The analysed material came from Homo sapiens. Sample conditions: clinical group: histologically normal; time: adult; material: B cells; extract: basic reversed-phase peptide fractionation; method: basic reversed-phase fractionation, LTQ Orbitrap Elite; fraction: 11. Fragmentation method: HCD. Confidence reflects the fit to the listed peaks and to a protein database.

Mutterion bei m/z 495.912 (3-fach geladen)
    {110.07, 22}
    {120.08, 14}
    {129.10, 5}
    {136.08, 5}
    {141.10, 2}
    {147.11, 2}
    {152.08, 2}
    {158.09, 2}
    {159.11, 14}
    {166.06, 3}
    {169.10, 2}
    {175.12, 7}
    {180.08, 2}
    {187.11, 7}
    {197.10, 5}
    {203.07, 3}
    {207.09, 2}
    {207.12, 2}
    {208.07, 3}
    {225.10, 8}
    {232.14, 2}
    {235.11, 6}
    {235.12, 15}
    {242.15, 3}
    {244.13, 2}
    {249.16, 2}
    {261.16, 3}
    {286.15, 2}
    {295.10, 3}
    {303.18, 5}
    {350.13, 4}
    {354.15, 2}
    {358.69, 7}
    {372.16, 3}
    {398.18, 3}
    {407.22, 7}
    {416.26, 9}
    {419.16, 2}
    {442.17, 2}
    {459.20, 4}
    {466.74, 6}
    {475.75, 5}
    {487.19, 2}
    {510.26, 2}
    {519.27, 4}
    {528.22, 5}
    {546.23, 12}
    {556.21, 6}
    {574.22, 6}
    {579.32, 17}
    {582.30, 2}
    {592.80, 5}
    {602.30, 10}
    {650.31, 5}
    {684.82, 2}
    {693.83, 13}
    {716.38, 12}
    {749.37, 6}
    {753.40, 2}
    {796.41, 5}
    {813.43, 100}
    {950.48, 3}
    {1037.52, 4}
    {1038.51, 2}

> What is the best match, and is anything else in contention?
VSDFSHPHYLAGR - 99%

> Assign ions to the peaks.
[(110.07, "imm. H"), (120.08, "imm. F"), (136.08, "imm. Y"), (158.09, "y1-NH3+"), (159.11, "a2+"), (169.10, "b2-H2O+"), (175.12, "y1+"), (187.11, "b2+"), (197.10, "int. SH-CO"), (203.07, "int. SD"), (207.09, "int. SH-H2O"), (207.12, "int. HP-CO"), (225.10, "int. SH"), (232.14, "y2+"), (235.11, "int. FS"), (235.12, "int. HP"), (242.15, "int. LAG"), (286.15, "y3-NH3+"), (303.18, "y3+"), (350.13, "int. SDF"), (354.15, "int. FSH-H2O"), (358.69, "y6++"), (372.16, "int. FSH"), (398.18, "int. PHY"), (407.22, "y7++"), (416.26, "y4+"), (475.75, "y8++"), (487.19, "int. DFSH"), (510.26, "y9-H2O++"), (519.27, "y9++"), (579.32, "y5+"), (582.30, "int. PHYLA"), (592.80, "y10++"), (650.31, "y11++"), (684.82, "y12-H2O++"), (693.83, "y12++"), (716.38, "y6+"), (796.41, "y7-NH3+"), (813.43, "y7+"), (1037.52, "y9+")]